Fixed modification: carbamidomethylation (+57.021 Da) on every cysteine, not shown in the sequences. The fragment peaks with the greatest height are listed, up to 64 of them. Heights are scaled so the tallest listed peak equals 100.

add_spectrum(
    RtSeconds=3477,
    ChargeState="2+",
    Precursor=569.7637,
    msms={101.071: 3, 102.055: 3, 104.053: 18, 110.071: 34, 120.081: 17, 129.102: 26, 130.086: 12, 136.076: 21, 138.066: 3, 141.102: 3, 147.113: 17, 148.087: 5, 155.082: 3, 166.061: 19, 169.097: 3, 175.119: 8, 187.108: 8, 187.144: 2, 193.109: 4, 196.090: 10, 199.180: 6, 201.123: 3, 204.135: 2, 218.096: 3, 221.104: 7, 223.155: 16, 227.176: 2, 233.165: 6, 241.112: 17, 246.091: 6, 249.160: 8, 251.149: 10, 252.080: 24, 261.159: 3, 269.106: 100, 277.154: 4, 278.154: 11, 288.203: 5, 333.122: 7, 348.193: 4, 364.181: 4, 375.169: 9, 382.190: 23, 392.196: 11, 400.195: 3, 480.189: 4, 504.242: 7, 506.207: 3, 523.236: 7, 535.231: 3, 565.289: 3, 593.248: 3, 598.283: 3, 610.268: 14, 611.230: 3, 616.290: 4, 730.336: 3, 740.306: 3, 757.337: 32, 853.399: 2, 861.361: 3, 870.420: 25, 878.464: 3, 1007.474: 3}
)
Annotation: 147.113 (y1 +K), 278.154 (y2 +M), 392.196 (y3 +N), 523.236 (y4 +M), 610.268 (y5 +S), 757.337 (y6 +F), 870.420 (y7 +I), 1007.474 (y8 +H), 504.242 (y8^2), 269.106 (b2 +MH), 382.190 (b3 +I), 616.290 (b5 +FS), 129.102 (y1-18), 130.086 (y1-17), 375.169 (y3-17), 506.207 (y4-17), 740.306 (y6-17), 853.399 (y7-17), 364.181 (b3-18), 598.283 (b5-18), 241.112 (a2), 218.096 (int MN-28), 223.155 (int HI-28), 233.165 (int IF-28), 246.091 (int MN), 251.149 (int HI), 261.159 (int IF), 333.122 (int SMN), 348.193 (int IFS), 480.189 (int FSMN), 104.053 (immonium M), 110.071 (immonium H), 120.081 (immonium F)
Assignment: MHIFSMNMK
Match confidence: almost certain
PTMs: none
Formula: C49H79N13O12S3
Calculated mass: 1137.5133 Da
Precursor mass error: -0.4 ppm
Explained intensity: 72%
Bonds covered: 8 of 8
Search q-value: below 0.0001
Taxon: Homo sapiens
Neutral mass: 1137.513 Da
Order not shown by the fragments: none

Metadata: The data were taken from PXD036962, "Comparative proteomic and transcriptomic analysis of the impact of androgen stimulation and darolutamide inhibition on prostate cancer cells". The sample originates from Homo sapiens. Experimental condition: strain: VCaP; material: prostate cancer cell line. The peptides result from digestion with trypsin. Instrument: Q Exactive Plus (fragmentation by HCD).